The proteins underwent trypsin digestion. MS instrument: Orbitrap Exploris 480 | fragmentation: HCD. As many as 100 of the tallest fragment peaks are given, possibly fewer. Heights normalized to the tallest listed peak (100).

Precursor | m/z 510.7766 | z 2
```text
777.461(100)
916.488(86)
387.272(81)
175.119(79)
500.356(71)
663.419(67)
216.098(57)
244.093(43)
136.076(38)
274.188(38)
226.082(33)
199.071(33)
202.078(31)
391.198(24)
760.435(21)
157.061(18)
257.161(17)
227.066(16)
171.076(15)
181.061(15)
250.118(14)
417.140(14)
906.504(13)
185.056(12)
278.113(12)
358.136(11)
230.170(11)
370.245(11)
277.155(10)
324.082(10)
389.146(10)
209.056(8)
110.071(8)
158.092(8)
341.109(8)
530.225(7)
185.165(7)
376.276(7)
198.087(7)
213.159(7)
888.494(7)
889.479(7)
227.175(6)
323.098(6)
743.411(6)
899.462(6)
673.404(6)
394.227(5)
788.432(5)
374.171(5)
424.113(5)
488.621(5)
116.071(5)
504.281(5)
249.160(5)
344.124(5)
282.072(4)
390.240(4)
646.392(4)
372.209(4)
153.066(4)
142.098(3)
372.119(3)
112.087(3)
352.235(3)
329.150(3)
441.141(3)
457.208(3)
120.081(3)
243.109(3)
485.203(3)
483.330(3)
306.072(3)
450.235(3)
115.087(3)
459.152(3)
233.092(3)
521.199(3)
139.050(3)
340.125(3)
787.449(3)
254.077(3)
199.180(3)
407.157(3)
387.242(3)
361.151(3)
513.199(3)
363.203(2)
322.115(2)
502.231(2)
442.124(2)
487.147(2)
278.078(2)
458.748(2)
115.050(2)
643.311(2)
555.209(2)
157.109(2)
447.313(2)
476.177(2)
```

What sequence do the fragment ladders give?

Given a precursor m/z of 510.7766 and a charge of 2+, the neutral mass equals 1019.539 Da.

Starting from water plus a proton (19.018), the y series reads from the C-terminus:
y1 175.119: +156.101 = R
y2 274.188: +99.069 = V
y3 387.272: +113.084 = L/I
y4 500.356: +113.084 = L/I
y5 663.419: +163.063 = Y
y6 777.461: +114.042 = N
y7 906.504: +129.043 = E
MH+ minus the last y ion: 114.04 = N

We read the b series from the N-terminus, starting from a proton (1.007):
b2 244.093: +243.086 = a gap that may be D + Q, or E + N, or G + W (this step gives no order)
b3 358.136: +114.043 = N
b4 521.199: +163.063 = Y

The matched peptide reads NENYLLVR and has a calculated mass of 1019.540 Da. The ladders do not distinguish L from I.

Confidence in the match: 99%
Peak annotations:
immonium R-NH3: 112.087
immonium Y: 136.076
y1-H2O: 157.109
y1-NH3: 158.092
y1: 175.119
int LV-CO: 185.165
int LL-CO: 199.180
int LV: 213.159
a2: 216.098
b2-H2O: 226.082
b2-NH3: 227.066
int LL: 227.175
b2: 244.093
int YL-CO: 249.160
int NY-CO: 250.118
y2-NH3: 257.161
y2: 274.188
int YL: 277.155
int NY: 278.113
b3-H2O: 340.125
b3-NH3: 341.109
b3: 358.136
y3-NH3: 370.245
y3: 387.272
int ENY-H2O: 389.146
int YLL: 390.240
int NYL: 391.198
int ENY: 407.157
y4-NH3: 483.330
y4: 500.356
int NYLL: 504.281
b4: 521.199
y5-NH3: 646.392
y5: 663.419
y6-NH3: 760.435
y6: 777.461
y7-H2O: 888.494
y7-NH3: 889.479
y7: 906.504